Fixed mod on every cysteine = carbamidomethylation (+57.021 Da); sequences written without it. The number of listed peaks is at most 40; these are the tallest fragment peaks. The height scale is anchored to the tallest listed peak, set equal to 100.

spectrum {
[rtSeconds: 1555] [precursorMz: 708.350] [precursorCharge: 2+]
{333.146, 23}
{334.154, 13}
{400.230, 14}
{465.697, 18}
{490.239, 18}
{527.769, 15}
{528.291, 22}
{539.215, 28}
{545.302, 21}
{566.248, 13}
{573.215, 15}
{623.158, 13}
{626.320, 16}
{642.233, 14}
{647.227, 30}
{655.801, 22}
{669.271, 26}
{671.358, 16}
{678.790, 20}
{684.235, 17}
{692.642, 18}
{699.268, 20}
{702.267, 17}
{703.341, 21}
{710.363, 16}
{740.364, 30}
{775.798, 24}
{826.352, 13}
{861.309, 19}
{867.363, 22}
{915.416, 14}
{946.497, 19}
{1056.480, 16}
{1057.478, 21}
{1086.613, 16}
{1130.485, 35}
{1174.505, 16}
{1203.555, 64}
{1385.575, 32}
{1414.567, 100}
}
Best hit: LVFGQMNEPPGAR (99%)
Formula: C62H98N18O18S; Theoretical neutral mass: 1414.7027 Da; Intensity explained: 20%; Protein: ATP synthase subunit beta (PDIGIT_LOCUS4140, A0A9W4U8R2); Protein positions: 253-265; Taxon: Periconia digitata; Residues whose order the peaks leave open: L1-V2, G4-Q5, E8-P9, P10-R13
Fragment matches:
y4	400.230
y6	626.320
y7	740.364
y10	1056.480
y11	1203.555
b5	545.302
y10 13C	1057.478

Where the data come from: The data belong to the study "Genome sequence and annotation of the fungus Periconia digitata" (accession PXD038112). Sample from Periconia digitata. Conditions of this sample: strain: Y3 (CNCM I-4278); material: mycelium. Cleaved with trypsin. The data come from timsTOF Pro.